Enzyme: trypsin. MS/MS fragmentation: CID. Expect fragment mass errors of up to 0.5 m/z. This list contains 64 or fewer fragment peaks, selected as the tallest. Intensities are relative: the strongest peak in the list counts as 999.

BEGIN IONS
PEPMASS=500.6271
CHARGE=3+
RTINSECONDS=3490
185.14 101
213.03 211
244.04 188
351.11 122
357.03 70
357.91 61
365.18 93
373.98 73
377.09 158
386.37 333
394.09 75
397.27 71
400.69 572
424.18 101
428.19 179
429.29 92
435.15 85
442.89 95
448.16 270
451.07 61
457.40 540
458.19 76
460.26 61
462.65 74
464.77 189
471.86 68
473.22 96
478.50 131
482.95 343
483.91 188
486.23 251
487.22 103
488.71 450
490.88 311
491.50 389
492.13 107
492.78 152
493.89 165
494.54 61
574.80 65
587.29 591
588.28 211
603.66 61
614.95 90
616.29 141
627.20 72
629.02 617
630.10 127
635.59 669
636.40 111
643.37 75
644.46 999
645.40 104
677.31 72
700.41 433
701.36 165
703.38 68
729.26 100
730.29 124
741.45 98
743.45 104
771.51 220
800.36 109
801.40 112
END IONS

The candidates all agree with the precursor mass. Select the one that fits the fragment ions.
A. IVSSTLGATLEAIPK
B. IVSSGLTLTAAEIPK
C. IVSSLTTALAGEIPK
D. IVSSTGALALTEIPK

D, sequence IVSSTGALALTEIPK.

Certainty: 99%
Peak assignments: 185.14 [a2], 213.03 [b2], 244.04 [y2], 365.18 [b8^2], 386.37 [y7^2], 400.69 [b9^2], 442.89 [y8^2], 457.40 [b10^2], 460.26 [a5], 478.50 [y9^2], 486.23 [y4], 487.22 [y4 13C], 587.29 [y5], 588.28 [y5 13C], 616.29 [b7], 629.02 [b13^2], 644.46 [y13^2], 677.31 [b14^2], 700.41 [y6], 701.36 [y6 13C], 729.26 [b8], 771.51 [y7], 800.36 [b9]